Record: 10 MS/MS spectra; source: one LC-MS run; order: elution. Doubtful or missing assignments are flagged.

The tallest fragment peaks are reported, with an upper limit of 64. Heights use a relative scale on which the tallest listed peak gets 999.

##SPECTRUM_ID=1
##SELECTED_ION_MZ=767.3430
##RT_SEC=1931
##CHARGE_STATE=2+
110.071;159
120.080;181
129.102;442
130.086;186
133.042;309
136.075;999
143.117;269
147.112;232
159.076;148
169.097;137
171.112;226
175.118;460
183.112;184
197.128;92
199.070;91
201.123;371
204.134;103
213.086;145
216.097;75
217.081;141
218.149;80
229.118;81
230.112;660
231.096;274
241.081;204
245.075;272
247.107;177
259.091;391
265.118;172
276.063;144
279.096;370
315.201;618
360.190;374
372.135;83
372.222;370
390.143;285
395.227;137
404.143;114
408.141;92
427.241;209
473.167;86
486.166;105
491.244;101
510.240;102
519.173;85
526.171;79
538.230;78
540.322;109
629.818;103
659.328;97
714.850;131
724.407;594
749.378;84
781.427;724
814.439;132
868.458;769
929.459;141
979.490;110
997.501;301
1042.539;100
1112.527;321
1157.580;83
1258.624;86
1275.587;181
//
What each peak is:
* 175.118 = y1 +R
* 427.241 = y3 +VH[+15.9949]
* 540.322 = y4 +I
* 724.407 = y6 +PS
* 781.427 = y7 +G
* 868.458 = y8 +S
* 997.501 = y9 +E
* 1112.527 = y10 +D
* 1275.587 = y11 +Y
* 259.091 = b2 +EE
* 979.490 = y9-H2O
* 241.081 = b2-H2O
* 404.143 = b3-H2O
* 519.173 = b4-H2O
* 231.096 = a2
* 183.112 = internal-SI-H2O
* 199.070 = internal-ES-H2O
* 201.123 = internal-SI
* 217.081 = internal-ES
* 245.075 = internal-DE
* 279.096 = internal-YD
* 408.141 = internal-EYD
* 110.071 = immonium H
* 136.075 = immonium Y
Matches:
  EEYDESGPSIVH[+15.9949]R [medium]

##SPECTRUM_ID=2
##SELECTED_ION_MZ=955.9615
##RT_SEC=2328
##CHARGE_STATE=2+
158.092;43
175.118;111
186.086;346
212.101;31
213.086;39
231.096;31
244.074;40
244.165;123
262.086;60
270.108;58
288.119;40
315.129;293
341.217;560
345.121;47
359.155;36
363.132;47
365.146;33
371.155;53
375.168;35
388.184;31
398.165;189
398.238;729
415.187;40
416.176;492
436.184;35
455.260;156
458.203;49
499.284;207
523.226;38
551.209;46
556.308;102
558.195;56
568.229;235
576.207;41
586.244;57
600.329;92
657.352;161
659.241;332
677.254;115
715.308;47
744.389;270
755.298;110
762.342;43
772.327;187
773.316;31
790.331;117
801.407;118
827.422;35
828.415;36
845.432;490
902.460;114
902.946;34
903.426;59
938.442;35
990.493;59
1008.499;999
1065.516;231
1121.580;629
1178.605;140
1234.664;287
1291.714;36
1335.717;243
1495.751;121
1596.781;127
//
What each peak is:
* 244.165 = y2 +PK
* 341.217 = y3 +P
* 398.238 = y4 +G
* 499.284 = y5 +T
* 600.329 = y6 +T
* 657.352 = y7 +G
* 744.389 = y8 +S
* 845.432 = y9 +T
* 1008.499 = y10 +Y
* 1121.580 = y11 +I
* 1234.664 = y12 +L
* 1335.717 = y13 +T
* 1495.751 = y14 +C[+57.0215]
* 1596.781 = y15 +T
* 186.086 = b2 +[+57.0215]-AG
* 315.129 = b3 +E
* 416.176 = b4 +T
* 576.207 = b5 +C[+57.0215]
* 677.254 = b6 +T
* 790.331 = b7 +L
* 903.426 = b8 +I
* 827.422 = y9-H2O
* 828.415 = y9-NH3
* 990.493 = y10-H2O
* 398.165 = b4-H2O
* 558.195 = b5-H2O
* 659.241 = b6-H2O
* 772.327 = b7-H2O
* 158.092 = a2
* 388.184 = a4
* 762.342 = a7
* 213.086 = internal-ET-H2O
* 231.096 = internal-ET
* 244.074 = internal-TC[+57.0215]-H2O
* 262.086 = internal-TC[+57.0215]
* 270.108 = internal-GET-H2O
* 288.119 = internal-GET
* 345.121 = internal-TC[+57.0215]T-H2O
* 363.132 = internal-TC[+57.0215]T
* 375.168 = internal-C[+57.0215]TL
Matches:
  [+57.0215]-AGETC[+57.0215]TLIYTSGTTGPPK [medium]

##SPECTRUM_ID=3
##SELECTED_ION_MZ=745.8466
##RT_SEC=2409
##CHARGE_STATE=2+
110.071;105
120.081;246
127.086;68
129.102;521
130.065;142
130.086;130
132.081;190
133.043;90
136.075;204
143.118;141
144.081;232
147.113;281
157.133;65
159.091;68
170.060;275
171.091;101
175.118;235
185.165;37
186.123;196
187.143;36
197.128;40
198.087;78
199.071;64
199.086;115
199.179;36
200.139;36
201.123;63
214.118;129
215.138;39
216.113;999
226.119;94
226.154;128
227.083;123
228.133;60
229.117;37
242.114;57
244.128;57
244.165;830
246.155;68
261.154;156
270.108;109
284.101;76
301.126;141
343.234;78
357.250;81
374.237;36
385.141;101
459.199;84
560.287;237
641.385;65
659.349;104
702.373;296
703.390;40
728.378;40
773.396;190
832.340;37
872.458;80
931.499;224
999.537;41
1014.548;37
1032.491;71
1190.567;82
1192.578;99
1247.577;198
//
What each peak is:
* 147.113 = y1 +K
* 244.165 = y2 +P
* 343.234 = y3 +V
* 560.287 = y5 +GC[+57.0215]
* 659.349 = y6 +V
* 773.396 = y7 +N
* 872.458 = y8 +V
* 1032.491 = y9 +C[+57.0215]
* 1190.567 = y11 +GT
* 1247.577 = y12 +G
* 301.126 = b2 +[+57.0215]-WG
* 459.199 = b4 +GT
* 832.340 = b7 +C[+57.0215]VN
* 129.102 = y1-H2O
* 130.086 = y1-NH3
* 226.154 = y2-H2O
* 216.113 = a1
* 133.043 = immonium C(cam)
* 159.091 = immonium W
Matches:
  [+57.0215]-WGGTC[+57.0215]VNVGC[+57.0215]VPK [medium]

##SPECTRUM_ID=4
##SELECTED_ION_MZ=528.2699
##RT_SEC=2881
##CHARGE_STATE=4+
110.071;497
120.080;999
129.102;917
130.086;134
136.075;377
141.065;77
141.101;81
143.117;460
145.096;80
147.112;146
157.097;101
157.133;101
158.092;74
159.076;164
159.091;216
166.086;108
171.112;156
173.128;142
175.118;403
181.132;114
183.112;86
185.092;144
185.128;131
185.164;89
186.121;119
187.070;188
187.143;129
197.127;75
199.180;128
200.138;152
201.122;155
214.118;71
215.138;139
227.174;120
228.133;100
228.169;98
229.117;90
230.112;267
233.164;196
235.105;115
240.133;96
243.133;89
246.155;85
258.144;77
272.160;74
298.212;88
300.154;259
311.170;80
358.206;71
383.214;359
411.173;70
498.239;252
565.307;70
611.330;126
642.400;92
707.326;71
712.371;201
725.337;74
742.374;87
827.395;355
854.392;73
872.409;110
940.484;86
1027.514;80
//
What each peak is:
* 175.118 = y1 +R
* 246.155 = y2 +A
* 383.214 = y3 +H
* 498.239 = y4 +D
* 611.330 = y5 +L
* 712.371 = y6 +T
* 827.395 = y7 +D
* 940.484 = y8 +I
* 1027.514 = y9 +S
* 158.092 = y1-NH3
* 233.164 = a2
* 228.133 = internal-GGL
* 240.133 = internal-GLS-H2O
* 258.144 = internal-GLS
* 110.071 = immonium H
* 120.080 = immonium F
Matches:
  IFC[+57.0215]LHGGLSPSIDTLDHAR as its M+1 isotope [high]
Modifications: carbamidomethylation on C3; Explained intensity: 36%

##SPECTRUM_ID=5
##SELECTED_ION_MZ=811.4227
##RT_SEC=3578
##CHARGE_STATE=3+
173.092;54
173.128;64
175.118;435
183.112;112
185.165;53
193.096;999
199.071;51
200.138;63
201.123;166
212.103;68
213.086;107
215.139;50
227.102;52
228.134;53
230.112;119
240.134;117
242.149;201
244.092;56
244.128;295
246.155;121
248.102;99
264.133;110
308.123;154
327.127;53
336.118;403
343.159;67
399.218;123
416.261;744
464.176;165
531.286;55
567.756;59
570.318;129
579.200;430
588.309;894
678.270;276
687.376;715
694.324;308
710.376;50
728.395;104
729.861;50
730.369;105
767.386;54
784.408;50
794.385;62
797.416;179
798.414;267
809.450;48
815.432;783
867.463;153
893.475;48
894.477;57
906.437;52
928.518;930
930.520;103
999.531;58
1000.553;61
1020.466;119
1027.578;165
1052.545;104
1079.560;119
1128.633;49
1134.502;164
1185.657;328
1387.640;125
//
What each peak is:
* 175.118 = y1 +R
* 246.155 = y2 +A
* 416.261 = y4 +GI
* 531.286 = y5 +D
* 588.309 = y6 +G
* 687.376 = y7 +V
* 815.432 = y8 +Q
* 928.518 = y9 +L
* 1027.578 = y10 +V
* 1128.633 = y11 +T
* 1185.657 = y12 +G
* 336.118 = b2 +[+57.0215]-YD
* 464.176 = b3 +Q
* 579.200 = b4 +D
* 678.270 = b5 +V
* 1020.466 = b8 +KVD
* 1134.502 = b9 +N
* 567.756 = b9^2
* 798.414 = y8-NH3
* 399.218 = y8-H2O^2
* 1387.640 = b12-H2O
* 694.324 = b12-H2O^2
* 193.096 = a1
* 308.123 = a2
* 173.128 = internal-TV-CO
* 183.112 = internal-TV-H2O
* 200.138 = internal-NI-CO
* 201.123 = internal-TV
* 228.134 = internal-NI
* 242.149 = internal-LQ
* 244.092 = internal-DQ
* 343.159 = internal-QDV
Matches:
  [+57.0215]-YDQDVKVDNIGTVLQVGDGIAR [medium]

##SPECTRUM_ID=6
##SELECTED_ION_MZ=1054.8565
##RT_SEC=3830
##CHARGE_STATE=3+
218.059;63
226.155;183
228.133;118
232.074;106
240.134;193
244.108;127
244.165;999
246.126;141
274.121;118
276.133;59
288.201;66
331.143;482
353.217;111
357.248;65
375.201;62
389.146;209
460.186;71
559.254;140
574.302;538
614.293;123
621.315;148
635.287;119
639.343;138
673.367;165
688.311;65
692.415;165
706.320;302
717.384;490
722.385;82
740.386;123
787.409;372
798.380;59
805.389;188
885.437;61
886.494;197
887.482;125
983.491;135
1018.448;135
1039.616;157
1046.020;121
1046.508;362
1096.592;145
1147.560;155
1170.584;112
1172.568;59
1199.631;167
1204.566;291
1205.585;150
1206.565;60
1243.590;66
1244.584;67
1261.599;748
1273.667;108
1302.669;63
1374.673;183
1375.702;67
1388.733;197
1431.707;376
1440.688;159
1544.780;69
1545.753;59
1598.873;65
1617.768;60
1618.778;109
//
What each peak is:
* 244.165 = y2 +PK
* 357.248 = y3 +I
* 574.302 = y5 +GC[+57.0215]
* 673.367 = y6 +V
* 787.409 = y7 +N
* 1046.508 = y9 +C[+57.0215]V
* 1147.560 = y10 +T
* 1204.566 = y11 +G
* 1261.599 = y12 +G
* 1374.673 = y13 +L
* 1431.707 = y14 +G
* 1617.768 = y15 +W
* 331.143 = b3 +VAC[+57.0215]
* 559.254 = b5 +LD
* 706.320 = b6 +F
* 805.389 = b7 +V
* 1544.780 = b15
* 226.155 = y2-H2O
* 1243.590 = y12-H2O
* 1244.584 = y12-NH3
* 1170.584 = y23-NH3^2
* 688.311 = b6-H2O
* 885.437 = b17-H2O^2
* 218.059 = internal-GC[+57.0215]
* 228.133 = internal-GLG
* 232.074 = internal-AC[+57.0215]
* 244.108 = internal-WG
* 246.126 = internal-C[+57.0215]L-CO
* 274.121 = internal-C[+57.0215]L
* 389.146 = internal-C[+57.0215]LD
* 460.186 = internal-AC[+57.0215]LD
* 614.293 = internal-PAGTTW
* 1618.778 = y15 iso1
Matches:
  VAC[+57.0215]LDFVKPSPAGTTWGLGGTC[+57.0215]VNVGC[+57.0215]IPK as its M+1 isotope [high]
Modifications: carbamidomethylation on C3, carbamidomethylation on C22 and carbamidomethylation on C27; Explained intensity: 64%

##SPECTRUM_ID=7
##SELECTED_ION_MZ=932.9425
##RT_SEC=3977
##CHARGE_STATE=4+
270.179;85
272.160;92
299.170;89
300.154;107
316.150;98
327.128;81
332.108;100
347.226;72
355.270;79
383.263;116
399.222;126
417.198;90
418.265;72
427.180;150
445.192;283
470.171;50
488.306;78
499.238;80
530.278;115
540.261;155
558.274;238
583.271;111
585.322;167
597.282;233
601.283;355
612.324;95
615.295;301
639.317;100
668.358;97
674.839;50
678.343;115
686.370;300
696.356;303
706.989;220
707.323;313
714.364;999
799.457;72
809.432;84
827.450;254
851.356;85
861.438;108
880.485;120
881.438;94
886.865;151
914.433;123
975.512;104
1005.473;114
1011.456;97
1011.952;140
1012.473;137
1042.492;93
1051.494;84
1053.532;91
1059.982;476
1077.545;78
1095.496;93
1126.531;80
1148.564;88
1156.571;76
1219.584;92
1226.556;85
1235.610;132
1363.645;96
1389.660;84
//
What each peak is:
* 347.226 = y3 +ISK
* 418.265 = y4 +A
* 678.343 = y6 +ME
* 1011.456 = y17^2
* 1059.982 = y18^2 +P
* 706.989 = y18^3
* 1095.496 = y19^2 +A
* 861.438 = b9
* 1389.660 = b15
* 530.278 = y5-NH3
* 707.323 = y18^3 iso1
* 1011.952 = y17^2 iso1
Matches:
  AKFGGDATLIGDEGGFAPPC[+57.0215]DNREGC[+57.0215]ELIMEAISK as its M+3 isotope [low]

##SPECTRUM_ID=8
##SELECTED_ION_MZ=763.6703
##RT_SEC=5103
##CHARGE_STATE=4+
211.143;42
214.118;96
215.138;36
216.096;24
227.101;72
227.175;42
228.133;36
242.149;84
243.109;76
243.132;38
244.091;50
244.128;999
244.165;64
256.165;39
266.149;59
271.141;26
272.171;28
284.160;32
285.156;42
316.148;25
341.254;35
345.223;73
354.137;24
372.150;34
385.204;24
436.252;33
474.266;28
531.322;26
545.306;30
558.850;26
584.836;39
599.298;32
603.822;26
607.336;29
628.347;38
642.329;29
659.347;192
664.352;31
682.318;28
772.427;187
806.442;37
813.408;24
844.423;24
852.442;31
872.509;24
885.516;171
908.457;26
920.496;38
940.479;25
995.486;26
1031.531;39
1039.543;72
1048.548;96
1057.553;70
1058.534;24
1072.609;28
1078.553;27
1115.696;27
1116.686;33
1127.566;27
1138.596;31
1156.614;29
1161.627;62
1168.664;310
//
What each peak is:
* 345.223 = y3 +GLR
* 474.266 = y4 +E
* 545.306 = y5 +A
* 659.347 = y6 +N
* 772.427 = y7 +I
* 885.516 = y8 +I
* 1168.664 = y11 +PSV
* 584.836 = y11^2
* 256.165 = b3 +VVG
* 1057.553 = b11
* 1156.614 = b12 +V
* 1039.543 = b11-H2O
* 1138.596 = b12-H2O
* 242.149 = internal-VAA
* 243.109 = internal-GGQ
* 244.091 = internal-EGG
* 266.149 = internal-PSV-H2O
* 284.160 = internal-PSV
* 372.150 = internal-EGGQ
* 385.204 = internal-VGID
Matches:
  VVGIDLGTTNSVVAAIEGGQPSVIINAEGLR as its M+2 isotope [fairly high]
Modifications: none; Explained intensity: 39%

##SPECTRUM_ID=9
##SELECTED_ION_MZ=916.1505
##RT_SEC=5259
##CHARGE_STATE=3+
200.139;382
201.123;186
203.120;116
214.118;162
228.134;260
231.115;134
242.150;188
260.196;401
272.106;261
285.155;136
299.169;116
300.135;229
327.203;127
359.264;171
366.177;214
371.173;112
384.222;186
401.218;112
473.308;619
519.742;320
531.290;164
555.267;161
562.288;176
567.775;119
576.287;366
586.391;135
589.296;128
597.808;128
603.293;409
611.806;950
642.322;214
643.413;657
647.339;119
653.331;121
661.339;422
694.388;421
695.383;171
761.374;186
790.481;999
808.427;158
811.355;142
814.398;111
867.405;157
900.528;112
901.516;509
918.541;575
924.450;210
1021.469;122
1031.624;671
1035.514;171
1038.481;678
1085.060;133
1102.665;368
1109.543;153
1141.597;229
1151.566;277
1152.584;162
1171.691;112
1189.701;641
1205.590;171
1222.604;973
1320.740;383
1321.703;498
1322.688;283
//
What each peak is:
* 901.516 = y8
* 1321.703 = y12
* 661.339 = y12^2
* 366.177 = b3 +DLH
* 790.481 = b7
* 1141.597 = y11-NH3
* 201.123 = a2
Matches:
  DLHVLVILTDMSSYADALREVSAAR as its M+1 isotope [very low]

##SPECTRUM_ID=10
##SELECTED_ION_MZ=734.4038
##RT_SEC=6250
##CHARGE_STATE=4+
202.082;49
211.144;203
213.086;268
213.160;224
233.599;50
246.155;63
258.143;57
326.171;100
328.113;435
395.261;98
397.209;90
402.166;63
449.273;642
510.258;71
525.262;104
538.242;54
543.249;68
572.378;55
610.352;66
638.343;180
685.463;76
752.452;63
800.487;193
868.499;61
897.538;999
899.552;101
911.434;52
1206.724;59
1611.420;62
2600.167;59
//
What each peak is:
* 572.378 = y5
* 685.463 = y6 +I
* 800.487 = y7 +D
* 897.538 = y8 +P
* 449.273 = y8^2
* 213.160 = b2 +VL
* 395.261 = b4-H2O
* 868.499 = b8-H2O
* 211.144 = internal-PL
* 213.086 = internal-PD
* 326.171 = internal-DPL
* 328.113 = internal-PDD
* 397.209 = internal-PDIA
Matches:
  VLLSIC[+57.0215]SLLTDANPDDPLVPDIAQLLK as its M+1 isotope [low]

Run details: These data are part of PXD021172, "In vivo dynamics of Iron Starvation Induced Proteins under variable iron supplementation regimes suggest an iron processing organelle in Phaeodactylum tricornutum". The material is from Phaeodactylum tricornutum. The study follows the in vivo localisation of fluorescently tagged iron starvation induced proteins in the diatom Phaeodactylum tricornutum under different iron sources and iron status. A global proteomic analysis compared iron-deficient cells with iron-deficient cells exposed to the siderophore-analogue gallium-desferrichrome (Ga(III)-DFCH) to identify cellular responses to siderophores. Experimental condition: material: cells. The digestion used trypsin. Instrument used: Q Exactive Plus.